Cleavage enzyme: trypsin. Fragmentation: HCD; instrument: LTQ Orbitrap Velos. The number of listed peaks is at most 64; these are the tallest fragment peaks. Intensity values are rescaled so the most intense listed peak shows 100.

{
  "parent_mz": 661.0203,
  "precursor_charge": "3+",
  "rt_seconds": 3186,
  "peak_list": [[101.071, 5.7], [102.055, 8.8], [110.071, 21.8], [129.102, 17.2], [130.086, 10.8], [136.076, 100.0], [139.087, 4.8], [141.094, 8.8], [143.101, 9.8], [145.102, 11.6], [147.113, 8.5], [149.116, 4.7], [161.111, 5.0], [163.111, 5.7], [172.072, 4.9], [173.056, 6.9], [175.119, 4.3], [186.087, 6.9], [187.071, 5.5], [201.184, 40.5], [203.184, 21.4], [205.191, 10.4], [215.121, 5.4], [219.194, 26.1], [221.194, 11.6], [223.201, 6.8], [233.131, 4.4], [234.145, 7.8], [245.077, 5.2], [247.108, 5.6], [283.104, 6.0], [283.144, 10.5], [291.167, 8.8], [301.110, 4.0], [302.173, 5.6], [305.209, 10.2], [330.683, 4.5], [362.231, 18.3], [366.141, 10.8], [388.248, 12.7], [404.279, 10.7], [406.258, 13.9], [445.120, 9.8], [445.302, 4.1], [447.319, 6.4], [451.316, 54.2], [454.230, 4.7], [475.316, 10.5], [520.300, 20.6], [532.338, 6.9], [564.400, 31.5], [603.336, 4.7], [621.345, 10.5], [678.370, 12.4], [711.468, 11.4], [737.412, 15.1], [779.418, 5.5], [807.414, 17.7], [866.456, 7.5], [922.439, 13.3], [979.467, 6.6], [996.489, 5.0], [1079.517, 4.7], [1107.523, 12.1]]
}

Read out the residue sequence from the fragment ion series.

At charge 3+, a precursor m/z of 661.0203 gives a neutral mass of 1980.039 Da.

The y-ion series, read from the C-terminus, with a start of 19.018 (water plus a proton):
y1 451.316: +432.298 = K(+304.21)
y2 564.400: +113.084 = L/I
y3 711.468: +147.068 = F
Intact peptide (MH+) less the final y ion: 1269.58 = a gap of unknown composition

b series from the N-terminal end, starting value H+ (1.007):
b1 406.258: +405.251 = T with the terminal +304.21
b2 520.300: +114.042 = N
b3 621.345: +101.045 = T
b4 678.370: +57.025 = G
b5 807.414: +129.044 = E
b6 922.439: +115.025 = D
b7 979.467: +57.028 = G
b8 1107.523: +128.056 = Q

Given the precursor mass, the b ion at 1107.523 and the y ion at 711.468 break bonds that are 163.06 apart: Y

The peptide assignment is [+304.2054]-TNTGEDGQYFLK[+304.2054], for which the calculated mass is 1980.041 Da. The masses do not tell L from I, so that choice is not read from the ladders.

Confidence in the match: very high, 99%
Peak labels: 101.071 -> Q immonium, 102.055 -> E immonium, 136.076 -> Y immonium, 301.110 -> DGQ internal, 305.209 -> tag ion, 406.258 -> b1+, 451.316 -> y1+, 520.300 -> b2+, 564.400 -> y2+, 603.336 -> b3-H2O+, 621.345 -> b3+, 678.370 -> b4+, 711.468 -> y3+, 779.418 -> a5+, 807.414 -> b5+, 922.439 -> b6+, 979.467 -> b7+, 1079.517 -> a8+, 1107.523 -> b8+